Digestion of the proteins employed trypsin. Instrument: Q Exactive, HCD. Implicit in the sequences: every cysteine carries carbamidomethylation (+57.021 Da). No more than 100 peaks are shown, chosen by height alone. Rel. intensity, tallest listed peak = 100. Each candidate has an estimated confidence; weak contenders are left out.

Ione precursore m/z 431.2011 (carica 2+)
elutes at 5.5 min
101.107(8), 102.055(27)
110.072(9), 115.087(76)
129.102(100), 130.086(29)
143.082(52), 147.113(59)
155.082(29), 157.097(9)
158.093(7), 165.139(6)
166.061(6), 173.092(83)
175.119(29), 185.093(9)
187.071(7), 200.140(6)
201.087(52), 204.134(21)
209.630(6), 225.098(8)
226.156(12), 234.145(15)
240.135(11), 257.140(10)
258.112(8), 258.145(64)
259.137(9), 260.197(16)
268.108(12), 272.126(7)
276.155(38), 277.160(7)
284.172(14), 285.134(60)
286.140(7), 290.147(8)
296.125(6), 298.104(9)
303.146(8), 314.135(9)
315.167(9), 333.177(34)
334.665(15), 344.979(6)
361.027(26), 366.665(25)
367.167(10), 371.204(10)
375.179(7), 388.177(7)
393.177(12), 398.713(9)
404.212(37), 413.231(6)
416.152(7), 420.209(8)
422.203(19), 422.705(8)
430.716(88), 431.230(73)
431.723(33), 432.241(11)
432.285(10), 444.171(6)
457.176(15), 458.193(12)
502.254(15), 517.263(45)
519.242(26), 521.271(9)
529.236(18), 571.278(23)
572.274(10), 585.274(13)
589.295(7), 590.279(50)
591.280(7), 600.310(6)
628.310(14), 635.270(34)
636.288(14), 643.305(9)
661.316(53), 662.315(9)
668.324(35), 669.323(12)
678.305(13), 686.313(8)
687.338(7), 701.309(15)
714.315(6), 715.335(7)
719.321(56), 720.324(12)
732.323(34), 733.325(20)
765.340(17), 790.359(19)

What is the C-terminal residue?
Lysine, K.

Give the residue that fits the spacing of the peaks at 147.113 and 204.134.
The two peaks differ by 57.021; this matches glycine (G), residue mass 57.021.

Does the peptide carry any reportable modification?
No modifications to list.

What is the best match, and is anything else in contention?
AEGSPSEGK - firm, 99%

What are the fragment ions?
147.11: y1 | 204.13: y2 | 333.18: y3 | 420.21: y4 | 517.26: y5 | 259.14: y5(2+) | 661.32: y7 | 790.36: y8 | 201.09: b2 | 258.11: b3 | 129.10: y1-H2O | 130.09: y1-NH3 | 315.17: y3-H2O | 643.31: y7-H2O | 173.09: a2 | 272.13: internal-SPS | 296.13: internal-PSE-H2O | 314.14: internal-PSE | 101.11: imm. K | 102.06: imm. E | 662.32: y7 M+1

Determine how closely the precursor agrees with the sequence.
The error is +0.1 ppm relative to the theoretical m/z of 431.2011.

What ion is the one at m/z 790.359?
m/z 790.359 is y8: the last 8 residues (EGSPSEGK), charge 1+.